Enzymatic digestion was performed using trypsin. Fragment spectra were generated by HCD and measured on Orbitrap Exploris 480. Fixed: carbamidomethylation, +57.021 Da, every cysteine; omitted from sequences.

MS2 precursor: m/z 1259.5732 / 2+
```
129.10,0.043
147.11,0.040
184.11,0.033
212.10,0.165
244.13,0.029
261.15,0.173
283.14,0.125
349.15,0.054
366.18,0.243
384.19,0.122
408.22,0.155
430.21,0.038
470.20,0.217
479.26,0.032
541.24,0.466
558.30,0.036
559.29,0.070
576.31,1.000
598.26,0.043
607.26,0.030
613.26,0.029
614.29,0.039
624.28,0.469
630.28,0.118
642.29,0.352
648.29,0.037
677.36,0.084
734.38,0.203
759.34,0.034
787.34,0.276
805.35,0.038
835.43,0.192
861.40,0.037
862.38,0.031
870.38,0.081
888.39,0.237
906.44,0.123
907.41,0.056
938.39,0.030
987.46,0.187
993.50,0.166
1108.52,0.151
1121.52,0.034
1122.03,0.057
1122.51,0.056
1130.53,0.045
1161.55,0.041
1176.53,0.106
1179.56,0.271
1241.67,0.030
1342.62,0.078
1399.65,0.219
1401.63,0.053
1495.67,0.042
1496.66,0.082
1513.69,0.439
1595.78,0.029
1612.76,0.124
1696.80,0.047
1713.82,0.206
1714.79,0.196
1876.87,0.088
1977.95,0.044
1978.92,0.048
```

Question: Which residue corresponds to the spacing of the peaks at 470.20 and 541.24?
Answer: A residue mass of 71.04, that of alanine (A), matches the observed gap of 71.04.

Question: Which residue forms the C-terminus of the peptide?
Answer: K = lysine.

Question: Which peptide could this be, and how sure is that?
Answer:
1. [-17.0265]-QFPNATYTVNGYADSATGTPAFNK | 99%

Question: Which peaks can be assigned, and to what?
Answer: y5 at 576.31, b6-H2O at 624.28, b5 at 541.24, y15 at 1513.69, b6 at 642.29, b7-H2O at 787.34, y12 at 1179.56, b8-H2O at 888.39, y14 at 1399.65, b4 at 470.20, y17 at 1713.82, y7 at 734.38, y8 at 835.43, b9-H2O at 987.46, y2 at 261.15, y10 at 993.50, int PN at 212.10, y3 at 408.22, y11 at 1108.52, int PNA at 283.14, y16 at 1612.76, int PNAT at 384.19, b11 at 1176.53, y18 at 1876.87, y6 at 677.36, y15-NH3 at 1496.66, y13 at 1342.62, y5-NH3 at 559.29, y22-H2O++ isotope at 1122.03, y22++ at 1130.53, y1-H2O at 129.10, y15-H2O at 1495.67, y12-H2O at 1161.55, y1 at 147.11, a6 at 614.29, b7 at 805.35, int FPNA at 430.21, y22-H2O++ at 1121.52, int PN-CO at 184.11, y4 at 479.26, y2-NH3 at 244.13

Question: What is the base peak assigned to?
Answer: m/z 576.31 is assigned as y5, that is, the last 5 residues (PAFNK), charge 1+.

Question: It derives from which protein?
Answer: Outer membrane protein 40 (BILFYP9_04713, A0A6N2XH42, Bacteroides intestinalis), residues 323 to 346 (not unique: other genes encoding it, 5).